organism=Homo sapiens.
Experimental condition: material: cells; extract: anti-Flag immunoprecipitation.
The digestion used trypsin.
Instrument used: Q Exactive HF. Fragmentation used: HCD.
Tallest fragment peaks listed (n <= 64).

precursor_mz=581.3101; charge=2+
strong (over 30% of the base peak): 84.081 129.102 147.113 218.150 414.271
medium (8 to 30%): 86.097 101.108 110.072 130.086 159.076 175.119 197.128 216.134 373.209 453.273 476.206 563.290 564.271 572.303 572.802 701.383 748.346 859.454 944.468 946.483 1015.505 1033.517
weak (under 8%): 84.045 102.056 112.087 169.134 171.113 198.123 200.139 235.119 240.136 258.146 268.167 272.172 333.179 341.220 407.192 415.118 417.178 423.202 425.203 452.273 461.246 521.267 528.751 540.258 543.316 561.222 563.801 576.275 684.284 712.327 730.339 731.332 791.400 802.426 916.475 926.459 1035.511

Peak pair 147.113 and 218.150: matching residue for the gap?
With a residue mass of 71.037, alanine (A) matches the gap of 71.037.

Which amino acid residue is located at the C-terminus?
Residue: lysine (K).

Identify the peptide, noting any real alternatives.
KSSGTGTEPVAK
How sure: secure
Lower-ranked matches: none close

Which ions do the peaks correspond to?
{"147.113": "y1", "218.150": "y2", "414.271": "y4", "543.316": "y5", "701.383": "y7", "802.426": "y8", "859.454": "y9", "946.483": "y10", "1033.517": "y11", "216.134": "b2", "748.346": "b8", "423.202": "b9++", "944.468": "b10", "1015.505": "b11", "129.102": "y1-H2O", "130.086": "y1-NH3", "200.139": "y2-H2O", "198.123": "b2-H2O", "730.339": "b8-H2O", "926.459": "b10-H2O", "101.108": "a1", "916.475": "a10", "572.303": "p-H2O++", "159.076": "int GT", "169.134": "int PV-CO", "171.113": "int VA", "197.128": "int PV", "268.167": "int PVA", "84.045": "imm. E-H2O", "84.081": "imm. K-NH3", "102.056": "imm. E", "572.802": "p-H2O++ isotope"}

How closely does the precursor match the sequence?
Calculated m/z: 581.3091; error: +1.7 ppm.

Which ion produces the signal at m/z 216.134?
For m/z 216.134, the assignment is b2: the first 2 residues (KS), charge 1+.

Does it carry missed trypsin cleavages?
1 (after K1).

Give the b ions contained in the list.
b2, b8, b9, b10 and b11.